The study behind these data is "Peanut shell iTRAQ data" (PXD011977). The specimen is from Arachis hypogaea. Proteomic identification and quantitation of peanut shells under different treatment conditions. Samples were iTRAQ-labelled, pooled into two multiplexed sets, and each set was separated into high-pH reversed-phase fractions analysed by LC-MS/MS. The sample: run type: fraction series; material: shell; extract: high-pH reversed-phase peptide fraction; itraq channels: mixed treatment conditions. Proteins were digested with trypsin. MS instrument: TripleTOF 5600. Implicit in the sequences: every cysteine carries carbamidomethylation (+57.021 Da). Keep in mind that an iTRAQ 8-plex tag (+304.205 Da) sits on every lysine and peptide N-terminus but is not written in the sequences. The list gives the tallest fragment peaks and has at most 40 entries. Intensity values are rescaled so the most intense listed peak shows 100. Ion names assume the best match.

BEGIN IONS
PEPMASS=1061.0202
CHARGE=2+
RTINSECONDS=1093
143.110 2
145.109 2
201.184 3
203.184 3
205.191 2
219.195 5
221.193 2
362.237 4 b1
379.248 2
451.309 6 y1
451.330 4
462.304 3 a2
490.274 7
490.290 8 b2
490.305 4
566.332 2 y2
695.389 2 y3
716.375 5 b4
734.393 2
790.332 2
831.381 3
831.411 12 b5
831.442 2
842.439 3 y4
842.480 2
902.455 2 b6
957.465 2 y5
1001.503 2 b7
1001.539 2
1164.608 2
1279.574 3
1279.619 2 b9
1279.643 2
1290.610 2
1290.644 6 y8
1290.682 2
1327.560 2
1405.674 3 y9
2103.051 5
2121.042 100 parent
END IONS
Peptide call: GQPEN[Deamidated]AVYDFEDK, probability 99%
Mods: deamidation on N5
Molecular formula: C80[13C]14H141N21[15N]2O32
Precursor error: -12.5 ppm
Explained intensity: 72%
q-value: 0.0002
Measured neutral mass: 2120.026 Da
Residues whose order the peaks leave open: P3-E4